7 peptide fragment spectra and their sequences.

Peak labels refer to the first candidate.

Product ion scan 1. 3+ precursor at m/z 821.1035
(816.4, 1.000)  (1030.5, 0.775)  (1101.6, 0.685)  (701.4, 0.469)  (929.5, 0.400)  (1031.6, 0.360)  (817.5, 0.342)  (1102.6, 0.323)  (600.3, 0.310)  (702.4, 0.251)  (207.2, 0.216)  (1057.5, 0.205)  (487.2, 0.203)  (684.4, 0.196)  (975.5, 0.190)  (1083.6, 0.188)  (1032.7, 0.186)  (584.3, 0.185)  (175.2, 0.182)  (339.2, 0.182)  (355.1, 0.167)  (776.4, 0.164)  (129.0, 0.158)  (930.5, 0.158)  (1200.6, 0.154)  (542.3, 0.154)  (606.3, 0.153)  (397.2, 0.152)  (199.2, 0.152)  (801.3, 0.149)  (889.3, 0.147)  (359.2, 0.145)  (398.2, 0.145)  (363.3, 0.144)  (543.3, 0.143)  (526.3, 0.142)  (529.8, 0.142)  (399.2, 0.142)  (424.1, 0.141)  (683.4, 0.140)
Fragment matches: 175.2: y1, 207.2: a2, 359.2: y3, 487.2: y4, 600.3: y5, 606.3: b5, 683.4: y6-H2O, 684.4: y6-NH3, 701.4: y6, 702.4: y6 iso1, 776.4: b7, 816.4: y7, 817.5: y7 iso1, 889.3: b8, 929.5: y8, 930.5: y8 iso1, 1030.5: y9, 1031.6: y9 iso1, 1083.6: y10-H2O, 1101.6: y10, 1102.6: y10 iso1, 1200.6: y11
Best match: SFQQDLGLVDTGVATIDTLQALR
Probability correct: 0.99
Bond coverage: 13 of 22
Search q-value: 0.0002
Taxon: Trichodesmium erythraeum
Observed mass: 2460.289 Da

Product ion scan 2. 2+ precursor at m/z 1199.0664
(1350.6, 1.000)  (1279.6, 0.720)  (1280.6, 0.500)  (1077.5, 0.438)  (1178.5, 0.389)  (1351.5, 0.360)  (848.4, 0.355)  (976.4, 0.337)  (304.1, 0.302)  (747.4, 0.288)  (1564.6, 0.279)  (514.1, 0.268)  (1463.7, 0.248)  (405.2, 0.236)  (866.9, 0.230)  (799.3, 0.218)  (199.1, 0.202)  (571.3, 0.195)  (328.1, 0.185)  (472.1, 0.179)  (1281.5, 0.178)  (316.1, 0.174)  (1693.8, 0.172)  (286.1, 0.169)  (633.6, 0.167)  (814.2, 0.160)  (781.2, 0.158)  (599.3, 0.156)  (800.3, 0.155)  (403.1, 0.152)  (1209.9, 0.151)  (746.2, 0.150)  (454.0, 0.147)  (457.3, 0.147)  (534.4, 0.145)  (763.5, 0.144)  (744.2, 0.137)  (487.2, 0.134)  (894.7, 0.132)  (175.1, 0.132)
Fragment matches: 175.1: y1 or b2, 286.1: y2-H2O or b3-H2O, 304.1: y2 or b3, 403.1: b4, 405.2: y3, 472.1: b5-H2O, 534.4: y4, 571.3: b6-H2O, 747.4: y6, 848.4: y7, 976.4: y8, 1077.5: y9, 1178.5: y10, 1279.6: y11, 1280.6: y11 iso1, 1350.6: y12, 1351.5: y12 iso1, 1463.7: y13, 1564.6: y14, 1693.8: y15
Best match: SSEVSVDETLATTTQTNVETER
Probability correct: 0.98
Bond coverage: 13 of 21
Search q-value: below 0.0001
Taxon: Trichodesmium erythraeum
Observed mass: 2396.118 Da

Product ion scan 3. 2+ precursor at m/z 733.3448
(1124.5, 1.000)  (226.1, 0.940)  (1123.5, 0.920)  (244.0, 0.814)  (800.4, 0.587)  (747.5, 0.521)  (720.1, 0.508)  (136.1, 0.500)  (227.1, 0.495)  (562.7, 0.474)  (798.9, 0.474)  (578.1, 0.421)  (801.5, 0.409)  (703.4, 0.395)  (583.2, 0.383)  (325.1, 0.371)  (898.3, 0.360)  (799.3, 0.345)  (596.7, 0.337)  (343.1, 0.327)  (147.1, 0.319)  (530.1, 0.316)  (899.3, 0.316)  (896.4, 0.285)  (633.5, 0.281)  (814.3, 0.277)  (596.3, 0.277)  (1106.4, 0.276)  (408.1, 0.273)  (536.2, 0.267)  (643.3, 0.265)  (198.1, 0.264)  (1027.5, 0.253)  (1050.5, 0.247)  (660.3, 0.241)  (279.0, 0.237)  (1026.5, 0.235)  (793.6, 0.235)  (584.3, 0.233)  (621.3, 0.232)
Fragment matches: 147.1: y1, 226.1: b2-H2O, 244.0: b2, 325.1: b3-H2O, 343.1: b3, 562.7: y10++, 583.2: y5, 660.3: y12-H2O++, 799.3: y7, 898.3: y8, 1026.5: y9, 1106.4: y10-NH3, 1123.5: y10
Best match: QDVPQVTDSSFDK
Probability correct: 0.99
Bond coverage: 7 of 12
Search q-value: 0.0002
Taxon: Trichodesmium erythraeum
Observed mass: 1464.675 Da

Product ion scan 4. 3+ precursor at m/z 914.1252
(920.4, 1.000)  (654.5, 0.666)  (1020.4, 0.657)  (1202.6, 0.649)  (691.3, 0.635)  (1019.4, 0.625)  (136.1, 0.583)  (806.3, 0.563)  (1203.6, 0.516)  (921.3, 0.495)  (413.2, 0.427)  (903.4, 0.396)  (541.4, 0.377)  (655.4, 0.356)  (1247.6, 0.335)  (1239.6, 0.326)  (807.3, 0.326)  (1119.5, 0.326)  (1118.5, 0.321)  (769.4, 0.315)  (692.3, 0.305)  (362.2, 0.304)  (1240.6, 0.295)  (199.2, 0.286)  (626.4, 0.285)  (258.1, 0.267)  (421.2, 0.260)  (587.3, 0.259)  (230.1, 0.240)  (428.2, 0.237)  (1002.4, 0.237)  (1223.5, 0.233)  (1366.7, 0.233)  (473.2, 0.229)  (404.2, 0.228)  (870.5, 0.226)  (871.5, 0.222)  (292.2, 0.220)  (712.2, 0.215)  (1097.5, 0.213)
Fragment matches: 136.1: immonium Y, 230.1: y2-H2O, 362.2: y3, 404.2: y7++, 428.2: b3, 473.2: y4-NH3, 541.4: b4, 587.3: y5-NH3, 626.4: a5, 654.5: b5, 655.4: b5 iso1, 691.3: y6, 692.3: y6 iso1, 769.4: b6, 806.3: y7, 807.3: y7 iso1, 870.5: b7, 903.4: y8-NH3, 920.4: y8, 921.3: y8 iso1, 1002.4: y9-NH3, 1019.4: y9, 1118.5: y10, 1202.6: b10, 1203.6: b10 iso1, 1247.6: y11
Best match: KLWLIDTFGQYQEVVNDSNQNTK
Probability correct: 0.99
Bond coverage: 13 of 22
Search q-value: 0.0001
Taxon: Trichodesmium erythraeum
Observed mass: 2739.354 Da

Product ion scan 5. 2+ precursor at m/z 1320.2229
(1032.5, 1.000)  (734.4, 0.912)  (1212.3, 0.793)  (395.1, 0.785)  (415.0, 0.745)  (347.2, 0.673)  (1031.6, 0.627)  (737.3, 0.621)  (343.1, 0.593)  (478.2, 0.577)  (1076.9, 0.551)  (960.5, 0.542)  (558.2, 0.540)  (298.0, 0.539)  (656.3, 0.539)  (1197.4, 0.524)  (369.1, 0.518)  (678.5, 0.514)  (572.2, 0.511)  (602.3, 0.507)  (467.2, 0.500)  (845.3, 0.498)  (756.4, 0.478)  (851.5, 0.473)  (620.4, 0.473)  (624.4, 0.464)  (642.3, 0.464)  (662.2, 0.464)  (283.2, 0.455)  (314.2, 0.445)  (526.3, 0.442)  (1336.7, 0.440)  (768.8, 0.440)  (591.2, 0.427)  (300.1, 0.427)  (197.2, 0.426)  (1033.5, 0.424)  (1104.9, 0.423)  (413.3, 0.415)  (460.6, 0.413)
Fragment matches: 300.1: b3, 347.2: y3, 413.3: b4, 526.3: b5, 662.2: y6, 737.3: b7-H2O, 960.5: y9, 1031.6: y10
Best match: VLSLINDLANQTNVLALNASVEATR
Probability correct: 0.90
Bond coverage: 7 of 24
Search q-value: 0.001
Taxon: Trichodesmium erythraeum
Observed mass: 2638.431 Da

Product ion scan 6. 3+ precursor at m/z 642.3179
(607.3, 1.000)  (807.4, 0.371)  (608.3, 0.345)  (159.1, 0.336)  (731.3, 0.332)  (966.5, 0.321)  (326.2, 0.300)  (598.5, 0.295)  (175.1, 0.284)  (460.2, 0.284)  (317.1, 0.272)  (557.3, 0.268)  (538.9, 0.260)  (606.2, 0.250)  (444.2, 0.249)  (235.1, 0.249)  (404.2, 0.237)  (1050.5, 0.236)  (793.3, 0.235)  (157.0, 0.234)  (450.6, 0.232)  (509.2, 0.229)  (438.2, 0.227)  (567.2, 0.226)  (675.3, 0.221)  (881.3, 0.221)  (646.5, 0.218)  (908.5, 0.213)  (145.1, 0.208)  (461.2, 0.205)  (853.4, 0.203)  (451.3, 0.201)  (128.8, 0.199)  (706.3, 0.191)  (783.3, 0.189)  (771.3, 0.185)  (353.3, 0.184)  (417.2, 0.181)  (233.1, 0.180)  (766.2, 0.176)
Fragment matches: 145.1: b2, 557.3: y9++, 607.3: y5, 608.3: y5 iso1, 706.3: y6, 853.4: y7, 966.5: y8
Best match: SGGSPLEALM[Oxidation]IM[Oxidation]VPEAYK
Probability correct: 0.90
Bond coverage: 6 of 17
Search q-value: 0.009
Taxon: Trichodesmium erythraeum
Observed mass: 1923.932 Da

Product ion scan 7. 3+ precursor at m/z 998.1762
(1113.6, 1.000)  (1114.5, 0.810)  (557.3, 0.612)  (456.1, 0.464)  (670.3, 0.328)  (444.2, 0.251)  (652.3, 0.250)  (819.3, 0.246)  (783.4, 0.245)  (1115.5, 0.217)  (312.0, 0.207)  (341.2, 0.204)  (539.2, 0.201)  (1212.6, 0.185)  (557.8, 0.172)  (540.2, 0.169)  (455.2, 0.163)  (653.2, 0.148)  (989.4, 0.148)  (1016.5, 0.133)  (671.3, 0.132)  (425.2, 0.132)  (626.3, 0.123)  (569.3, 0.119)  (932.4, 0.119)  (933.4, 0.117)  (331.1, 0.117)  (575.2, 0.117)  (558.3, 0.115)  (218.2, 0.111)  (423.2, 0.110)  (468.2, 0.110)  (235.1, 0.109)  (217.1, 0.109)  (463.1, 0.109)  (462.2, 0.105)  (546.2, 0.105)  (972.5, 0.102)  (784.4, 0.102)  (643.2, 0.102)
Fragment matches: 217.1: a2, 218.2: y2, 331.1: y3, 444.2: y4, 455.2: b4-H2O, 557.3: y5 or y10++, 819.3: b7, 932.4: b8, 972.5: b9-NH3, 989.4: b9, 1016.5: y9, 1113.6: y10, 1114.5: y10 iso1, 1212.6: y11
Best match: EDIDFQALGVDTITDFVPDQDTIILAK
Probability correct: 0.90
Bond coverage: 9 of 26
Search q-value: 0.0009
Taxon: Trichodesmium erythraeum
Observed mass: 2991.507 Da

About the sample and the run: The sample under study is from Trichodesmium erythraeum IMS101. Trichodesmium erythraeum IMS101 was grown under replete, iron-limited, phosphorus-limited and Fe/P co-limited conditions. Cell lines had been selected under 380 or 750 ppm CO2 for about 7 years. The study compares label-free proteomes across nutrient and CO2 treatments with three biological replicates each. Conditions of this sample: strain: IMS101. The protein sample was treated with trypsin for digestion. MS used: Orbitrap Fusion. Fragments were measured at unit resolution, so match them within 0.5 m/z.